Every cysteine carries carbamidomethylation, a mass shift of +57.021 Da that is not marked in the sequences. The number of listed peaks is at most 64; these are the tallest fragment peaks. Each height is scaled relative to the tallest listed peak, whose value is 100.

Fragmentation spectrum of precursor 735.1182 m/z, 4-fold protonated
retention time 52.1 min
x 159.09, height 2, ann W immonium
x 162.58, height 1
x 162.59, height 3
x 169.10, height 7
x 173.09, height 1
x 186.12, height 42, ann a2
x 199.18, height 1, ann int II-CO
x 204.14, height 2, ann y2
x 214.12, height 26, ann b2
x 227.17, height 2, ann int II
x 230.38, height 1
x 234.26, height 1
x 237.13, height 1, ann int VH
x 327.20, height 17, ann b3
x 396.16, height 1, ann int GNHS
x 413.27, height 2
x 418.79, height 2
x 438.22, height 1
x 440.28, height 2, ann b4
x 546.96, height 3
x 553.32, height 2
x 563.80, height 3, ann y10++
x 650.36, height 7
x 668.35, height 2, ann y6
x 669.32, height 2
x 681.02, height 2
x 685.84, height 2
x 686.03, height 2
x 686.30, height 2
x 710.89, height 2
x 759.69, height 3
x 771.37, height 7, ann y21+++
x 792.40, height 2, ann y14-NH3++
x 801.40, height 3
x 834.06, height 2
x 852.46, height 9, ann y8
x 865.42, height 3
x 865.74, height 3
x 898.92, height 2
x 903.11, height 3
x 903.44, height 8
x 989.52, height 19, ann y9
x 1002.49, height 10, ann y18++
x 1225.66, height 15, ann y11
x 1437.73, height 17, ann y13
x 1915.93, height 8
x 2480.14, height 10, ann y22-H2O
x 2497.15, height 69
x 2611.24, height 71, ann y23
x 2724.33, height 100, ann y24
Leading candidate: NVIIWGNHSSTQYPDVHHAIVNNHGK
Certainty: 90%
PTMs: none | Theoretical neutral mass: 2936.4430 Da | Precursor mass error: +0.2 ppm | Share of listed intensity explained: 71% | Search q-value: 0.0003 | Protein match: Malate dehydrogenase (LOC113046895, A0A6P6JXP0) | Measured neutral mass: 2936.444 Da

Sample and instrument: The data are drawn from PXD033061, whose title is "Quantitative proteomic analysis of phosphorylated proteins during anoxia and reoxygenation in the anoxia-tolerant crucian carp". Taxon: Carassius carassius. Recorded for this sample: material: brain; extract: phosphopeptides (TiO2 enrichment). The digestion used trypsin. The experiment used Q Exactive as its mass spectrometer.